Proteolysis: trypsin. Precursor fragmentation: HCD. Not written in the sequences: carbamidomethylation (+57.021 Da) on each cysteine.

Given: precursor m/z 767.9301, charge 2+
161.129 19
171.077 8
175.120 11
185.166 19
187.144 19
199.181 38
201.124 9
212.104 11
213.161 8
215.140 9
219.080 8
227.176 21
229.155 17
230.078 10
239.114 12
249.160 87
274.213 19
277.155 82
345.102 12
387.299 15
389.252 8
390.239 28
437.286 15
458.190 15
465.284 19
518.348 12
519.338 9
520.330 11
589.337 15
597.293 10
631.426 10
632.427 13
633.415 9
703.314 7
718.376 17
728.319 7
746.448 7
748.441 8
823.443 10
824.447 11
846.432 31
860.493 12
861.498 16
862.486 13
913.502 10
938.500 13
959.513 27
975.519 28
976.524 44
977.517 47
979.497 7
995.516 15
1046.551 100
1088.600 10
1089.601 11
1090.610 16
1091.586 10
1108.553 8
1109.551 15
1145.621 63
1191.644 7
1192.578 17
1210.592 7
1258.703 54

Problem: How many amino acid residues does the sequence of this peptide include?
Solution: 13 residues in total.

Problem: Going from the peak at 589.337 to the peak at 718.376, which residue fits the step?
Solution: The spacing of 129.039 matches glutamate (E), whose residue mass is 129.043.

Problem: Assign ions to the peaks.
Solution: 175.120 y1+; 389.252 y3+; 589.337 y5+; 718.376 y6+; 846.432 y7+; 959.513 y8+; 1046.551 y9+; 1145.621 y10+; 1258.703 y11+; 277.155 b2+; 390.239 b3+; 249.160 a2+; 185.166 internal IV-CO; 187.144 internal TL-CO; 199.181 internal II-CO; 201.124 internal SL; 213.161 internal IV; 215.140 internal TL; 227.176 internal II; 458.190 internal QEAE

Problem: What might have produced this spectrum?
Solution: {"YIIVSLQEAETLR": "99%"}

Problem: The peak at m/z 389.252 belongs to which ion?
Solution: That peak, m/z 389.252, is y3+: the last 3 residues (TLR), charge 1+.

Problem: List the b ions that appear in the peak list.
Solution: b2 and b3.